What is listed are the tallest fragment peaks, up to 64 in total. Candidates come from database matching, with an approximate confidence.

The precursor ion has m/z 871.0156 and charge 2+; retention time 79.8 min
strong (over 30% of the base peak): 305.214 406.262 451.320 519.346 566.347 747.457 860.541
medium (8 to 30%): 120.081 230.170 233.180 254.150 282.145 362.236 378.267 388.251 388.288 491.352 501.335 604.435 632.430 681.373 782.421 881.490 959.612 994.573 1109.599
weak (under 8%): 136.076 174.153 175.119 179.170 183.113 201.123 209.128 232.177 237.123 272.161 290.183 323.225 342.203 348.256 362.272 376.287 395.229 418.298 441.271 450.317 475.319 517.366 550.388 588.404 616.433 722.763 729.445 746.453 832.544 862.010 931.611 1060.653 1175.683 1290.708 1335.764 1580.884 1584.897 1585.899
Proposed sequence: (tmtpro)-TLIDLVTDDK(tmtpro), probability 99%
PTMs: a TMTpro tag on the N-terminus and a TMTpro tag on K10 | Molecular formula: C65[13C]14H135N13[15N]4O25 | Theoretical neutral mass: 1740.0166 Da | Matched intensity: 73% | Backbone bonds with an ion: 9 of 9 | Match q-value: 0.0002 | Order not fixed by the main ion series: none
Matched peaks:
- y1+, 451.320
- y2+, 566.347
- y3+, 681.373
- y4+, 782.421
- y5+, 881.490
- y6+, 994.573
- y7+, 1109.599
- y9+, 1335.764
- b1+, 406.262
- b2+, 519.346
- b3+, 632.430
- b4+, 747.457
- b5+, 860.541
- b6+, 959.612
- b7+, 1060.653
- b8+, 1175.683
- b9+, 1290.708
- b2-H2O+, 501.335
- b4-H2O+, 729.445
- a1+, 378.267
- a2+, 491.352
- a3+, 604.435
- a5+, 832.544
- a6+, 931.611
- prec-H2O++, 862.010
- internal VT-H2O, 183.113
- internal VT, 201.123
- internal LID, 342.203
- internal IDLV, 441.271
- intact tag, 305.214

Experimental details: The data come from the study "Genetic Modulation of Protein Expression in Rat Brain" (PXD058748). Species of origin: Rattus norvegicus. Digestion was done with trypsin. Spectra from Orbitrap Fusion, fragmentation method HCD.